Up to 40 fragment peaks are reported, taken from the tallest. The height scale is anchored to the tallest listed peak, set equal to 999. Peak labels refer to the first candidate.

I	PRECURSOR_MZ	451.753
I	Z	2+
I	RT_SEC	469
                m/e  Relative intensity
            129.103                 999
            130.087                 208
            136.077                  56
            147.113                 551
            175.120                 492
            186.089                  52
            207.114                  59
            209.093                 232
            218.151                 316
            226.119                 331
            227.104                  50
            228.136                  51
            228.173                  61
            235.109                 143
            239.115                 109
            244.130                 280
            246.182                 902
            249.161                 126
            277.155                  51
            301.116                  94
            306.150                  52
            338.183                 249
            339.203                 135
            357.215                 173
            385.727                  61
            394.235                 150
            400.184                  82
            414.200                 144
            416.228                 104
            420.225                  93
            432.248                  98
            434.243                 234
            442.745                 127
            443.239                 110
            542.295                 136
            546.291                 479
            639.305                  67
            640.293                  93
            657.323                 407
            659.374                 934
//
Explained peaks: 129.103 [y1-H2O+]; 130.087 [y1-NH3+]; 147.113 [y1+]; 186.089 [int. NA]; 226.119 [b2-H2O+]; 227.104 [b2-NH3+]; 228.136 [int. IN]; 228.173 [y2-H2O+]; 244.130 [b2+]; 246.182 [y2+]; 301.116 [int. NAD]; 339.203 [b3-H2O+]; 357.215 [b3+]; 385.727 [y7-NH3++]; 394.235 [y7++]; 400.184 [int. NADV]; 414.200 [int. INAD]; 432.248 [y4+]; 442.745 [parent-H2O++]; 443.239 [parent-NH3++]; 542.295 [b5+]; 546.291 [y5+]; 640.293 [b6-NH3+]; 657.323 [b6+]; 659.374 [y6+]
Hits:
1. DKINADVK | 99%
PTMs: none; Calculated monoisotopic mass: 901.4869 Da; Bond coverage: 7 of 7; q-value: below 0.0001; From protein: SPFH domain/Band 7 family protein (DVU_3355, Q725R9); Residues: 131-138; Precursor neutral mass: 901.491 Da; Residues the ladder does not order: none

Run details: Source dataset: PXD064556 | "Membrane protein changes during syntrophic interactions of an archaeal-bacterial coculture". Species listed for the study: Nitratidesulfovibrio vulgaris str. Hildenborough and Methanococcus maripaludis S2. The sample: material: whole cells; medium: CCMA medium, anaerobic, 37 °C; time: stationary phase. Cleaved with trypsin. Fragment spectra were generated by HCD and measured on Orbitrap Exploris 480.